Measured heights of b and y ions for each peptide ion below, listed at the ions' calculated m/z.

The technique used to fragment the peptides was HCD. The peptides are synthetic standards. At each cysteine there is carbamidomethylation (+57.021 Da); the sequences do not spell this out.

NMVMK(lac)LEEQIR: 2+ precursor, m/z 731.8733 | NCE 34
175.119: 1.000 (y1+)
246.091: 0.302 (b2+)
288.203: 0.155 (y2+)
345.159: 0.194 (b3+)
674.347: 0.167 (y5+)
787.431: 0.524 (y6+)
987.547: 0.378 (y7+)
1118.587: 0.445 (y8+)
1217.656: 0.303 (y9+)

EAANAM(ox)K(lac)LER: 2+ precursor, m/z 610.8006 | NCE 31
175.119: 1.000 (y1+)
201.087: 0.333 (b2+)
272.124: 0.045 (b3+)
304.162: 0.463 (y2+)
382.702: 0.163 (y5++)
386.167: 0.181 (b4+)
417.246: 0.438 (y3+)
418.221: 0.276 (y6++)
475.242: 0.072 (y7++)
510.761: 0.108 (y8++)
546.279: 0.103 (y9++)
617.362: 0.918 (y4+)
764.397: 0.618 (y5+)
835.434: 0.584 (y6+)
949.477: 0.468 (y7+)
1020.514: 0.261 (y8+)

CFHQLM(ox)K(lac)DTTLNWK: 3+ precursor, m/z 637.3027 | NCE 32
147.113: 0.935 (y1+)
333.192: 0.491 (y2+)
447.235: 0.465 (y3+)
539.282: 0.071 (y8++)
560.319: 0.362 (y4+)
573.224: 0.021 (b4+)
661.367: 0.502 (y5+)
669.342: 0.193 (y10++)
675.794: 0.325 (b10++)
733.371: 0.195 (y11++)
762.414: 1.000 (y6+)
833.343: 0.164 (b6+)
877.441: 0.539 (y7+)
1033.459: 0.132 (b7+)
1077.557: 0.057 (y8+)
1148.486: 0.096 (b8+)
1224.593: 0.100 (y9+)

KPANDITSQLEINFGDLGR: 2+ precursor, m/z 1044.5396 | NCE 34
175.119: 0.176 (y1+)
226.155: 0.198 (b2+)
232.140: 0.090 (y2+)
297.192: 0.132 (b3+)
345.224: 1.000 (y3+)
411.235: 0.036 (b4+)
460.251: 0.036 (y4+)
517.273: 0.188 (y5+)
526.262: 0.231 (b5+)
639.346: 0.146 (b6+)
664.341: 0.149 (y6+)
740.394: 0.080 (b7+)
778.384: 0.359 (y7+)
827.426: 0.044 (b8+)
891.468: 0.314 (y8+)
955.484: 0.087 (b9+)
980.492: 0.057 (y18++)
1020.511: 0.295 (y9+)
1068.568: 0.058 (b10+)
1133.595: 0.370 (y10+)
1197.611: 0.063 (b11+)
1261.654: 0.163 (y11+)
1310.695: 0.043 (b12+)
1348.686: 0.485 (y12+)
1449.733: 0.764 (y13+)
1562.817: 0.287 (y14+)
1677.844: 0.107 (y15+)
1743.855: 0.035 (b16+)
1791.887: 0.177 (y16+)
1862.924: 0.135 (y17+)
1959.977: 0.080 (y18+)

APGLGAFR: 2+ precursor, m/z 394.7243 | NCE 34
169.097: 0.080 (b2+)
175.119: 0.176 (y1+)
226.119: 0.088 (b3+)
282.169: 0.003 (y5++)
322.187: 0.029 (y2+)
359.206: 0.126 (y7++)
393.224: 0.035 (y3+)
396.224: 0.011 (b5+)
450.246: 0.413 (y4+)
563.330: 0.219 (y5+)
620.352: 1.000 (y6+)
717.404: 0.083 (y7+)

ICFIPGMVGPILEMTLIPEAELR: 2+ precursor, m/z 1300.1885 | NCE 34
175.119: 0.526 (y1+)
274.122: 1.000 (b2+)
288.203: 0.161 (y2+)
421.190: 0.780 (b3+)
488.283: 0.187 (y4+)
714.378: 0.873 (y6+)
827.462: 0.345 (y7+)
841.463: 0.084 (y15++)
940.546: 0.154 (y8+)
1172.634: 0.213 (y10+)
1301.677: 0.107 (y11+)
1414.761: 0.221 (y12+)
1624.898: 0.282 (y14+)
1681.919: 0.445 (y15+)
1780.988: 0.161 (y16+)
1969.050: 0.075 (y18+)

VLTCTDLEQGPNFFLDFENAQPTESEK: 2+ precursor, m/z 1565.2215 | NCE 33
147.113: 0.041 (y1+)
213.160: 0.062 (b2+)
276.155: 0.019 (y2+)
314.207: 0.042 (b3+)
363.187: 0.161 (y3+)
492.230: 0.077 (y4+)
593.278: 0.055 (y5+)
690.330: 1.000 (y6+)
803.397: 0.026 (b7+)
818.389: 0.058 (y7+)
889.426: 0.077 (y8+)
932.439: 0.033 (b8+)
1003.469: 0.128 (y9+)
1099.505: 0.022 (y19++)
1117.519: 0.029 (b10+)
1132.512: 0.082 (y10+)
1279.580: 0.074 (y11+)
1394.607: 0.067 (y12+)
1507.691: 0.030 (y13+)
1654.760: 0.042 (y14+)
1801.828: 0.022 (y15+)